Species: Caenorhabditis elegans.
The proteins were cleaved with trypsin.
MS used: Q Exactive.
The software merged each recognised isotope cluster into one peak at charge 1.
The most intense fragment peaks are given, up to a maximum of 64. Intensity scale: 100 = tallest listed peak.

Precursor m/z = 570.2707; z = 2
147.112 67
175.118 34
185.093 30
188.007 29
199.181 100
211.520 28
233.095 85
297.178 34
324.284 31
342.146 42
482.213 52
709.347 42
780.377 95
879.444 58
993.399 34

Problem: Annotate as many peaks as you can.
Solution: 175.118 = y1, 233.095 = a2, 342.146 = b3-H2O, 482.213 = y3, 709.347 = y5, 780.377 = y6, 879.444 = y7

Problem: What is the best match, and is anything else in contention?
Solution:
* EMVANLFC[+57.0215]R - 0.99

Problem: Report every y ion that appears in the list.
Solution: y1, y3, y5, y6 and y7.